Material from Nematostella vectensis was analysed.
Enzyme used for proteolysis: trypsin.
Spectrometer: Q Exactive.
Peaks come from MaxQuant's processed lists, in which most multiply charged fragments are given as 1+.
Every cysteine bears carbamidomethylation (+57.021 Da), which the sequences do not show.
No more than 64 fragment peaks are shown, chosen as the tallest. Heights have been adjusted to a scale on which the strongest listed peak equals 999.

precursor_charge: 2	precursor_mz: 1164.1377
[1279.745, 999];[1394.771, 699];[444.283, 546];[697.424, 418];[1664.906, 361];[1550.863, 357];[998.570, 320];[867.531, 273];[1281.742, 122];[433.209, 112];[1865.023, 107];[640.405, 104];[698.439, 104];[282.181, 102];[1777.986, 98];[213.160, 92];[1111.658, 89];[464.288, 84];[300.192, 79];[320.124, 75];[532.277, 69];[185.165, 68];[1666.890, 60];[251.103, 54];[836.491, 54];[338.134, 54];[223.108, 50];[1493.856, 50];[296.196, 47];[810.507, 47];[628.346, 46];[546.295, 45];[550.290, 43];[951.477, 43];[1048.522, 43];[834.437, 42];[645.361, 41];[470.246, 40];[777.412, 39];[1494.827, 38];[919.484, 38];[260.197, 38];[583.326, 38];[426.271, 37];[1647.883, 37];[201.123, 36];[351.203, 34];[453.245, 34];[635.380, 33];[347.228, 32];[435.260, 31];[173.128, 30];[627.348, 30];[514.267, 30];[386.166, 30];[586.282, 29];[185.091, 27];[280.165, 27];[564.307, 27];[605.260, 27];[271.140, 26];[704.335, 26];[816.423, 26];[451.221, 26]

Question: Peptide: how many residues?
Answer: It has 23 residues.

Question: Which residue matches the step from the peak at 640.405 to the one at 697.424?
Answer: The observed gap, 57.019, agrees with the residue mass of glycine (G), 57.021.

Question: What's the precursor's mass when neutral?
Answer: 2326.261 Da, i.e. (m/z − 1.00728) × 2.

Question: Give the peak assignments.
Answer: int SI-CO (173.128), int PS (185.091), a2 (185.165), int SI (201.123), b2 (213.160), int SY-CO (223.108), int SY (251.103), y2 (260.197), int NGV (271.140), b3-H2O (282.181), b3 (300.192), int SYS-H2O (320.124), int SYS (338.134), y3 (347.228), int GPVP (351.203), int NGVD (386.166), y4-H2O (426.271), y4 (444.283), int SYSI (451.221), int PAIMG (470.246), b5-H2O (532.277), b5 (550.290), int PAIMGI (583.326), y6 (640.405), b6-H2O (645.361), y7 (697.424), b7 (777.412), y8 (810.507), b8-H2O (816.423), b8 (834.437), y9 (867.531), y10 (998.570), b10 (1048.522), y11 (1111.658), y13 (1279.745), y14 (1394.771), y16 (1550.863), y17-NH3 (1647.883), y17 (1664.906), y18 (1777.986), y19 (1865.023)

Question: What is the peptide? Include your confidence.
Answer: LVSYSINGVDPAIMGIGPVPSIK (very high)

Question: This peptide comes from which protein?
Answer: Uncharacterized protein (NEMVEDRAFT_v1g188937, A7SEN0), residues 279 to 301.

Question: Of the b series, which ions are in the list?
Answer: b2, b3, b5, b7, b8 and b10.